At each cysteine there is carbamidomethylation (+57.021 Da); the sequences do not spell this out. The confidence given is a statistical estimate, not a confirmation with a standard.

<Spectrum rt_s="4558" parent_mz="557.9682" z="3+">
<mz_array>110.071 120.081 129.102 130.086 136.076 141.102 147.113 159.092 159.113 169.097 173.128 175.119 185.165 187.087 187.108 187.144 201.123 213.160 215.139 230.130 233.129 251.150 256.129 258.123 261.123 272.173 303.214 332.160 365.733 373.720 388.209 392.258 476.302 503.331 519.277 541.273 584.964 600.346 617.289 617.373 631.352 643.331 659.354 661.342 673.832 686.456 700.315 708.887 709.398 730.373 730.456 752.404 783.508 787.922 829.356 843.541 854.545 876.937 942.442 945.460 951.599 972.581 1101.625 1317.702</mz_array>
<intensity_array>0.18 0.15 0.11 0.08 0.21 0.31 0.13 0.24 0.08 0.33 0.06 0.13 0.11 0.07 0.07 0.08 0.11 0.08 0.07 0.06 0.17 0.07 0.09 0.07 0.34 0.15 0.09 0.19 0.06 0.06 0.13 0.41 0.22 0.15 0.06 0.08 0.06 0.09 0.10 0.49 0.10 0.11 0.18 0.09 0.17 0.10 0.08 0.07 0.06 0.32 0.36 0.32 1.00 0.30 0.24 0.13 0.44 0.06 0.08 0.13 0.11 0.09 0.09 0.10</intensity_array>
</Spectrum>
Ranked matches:
#1 PASVSEEELLNSIRK (almost certain)
Formula: C71H122N20O26
Precursor mass error: -0.7 ppm
Share of listed intensity explained: 38%
Backbone bonds with an ion: 12 of 14
Fragment annotation: y1 (147.113), y2 (303.214), y4 (503.331), y5 (617.373), y6 (730.456), y6^2 (365.733), y7 (843.541), y8 (972.581), y9 (1101.625), y11 (1317.702), y11^2 (659.354), y12^2 (708.887), y13^2 (752.404), y14^2 (787.922), b2 (169.097), b3 (256.129), b7 (700.315), b8 (829.356), b9 (942.442), y1-H2O (129.102), y1-NH3 (130.086), y5-NH3 (600.346), a2 (141.102)

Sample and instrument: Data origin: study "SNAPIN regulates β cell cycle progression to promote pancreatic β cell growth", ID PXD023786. The specimen is from Mus musculus. Conditions of this sample: strain: Min6; material: pancreatic beta cell line cells; treatment: anti-Flag pull-down; extract: Flag immunoprecipitation eluate. Proteolytic enzyme: trypsin. MS/MS on Orbitrap Fusion Lumos, fragmentation by HCD.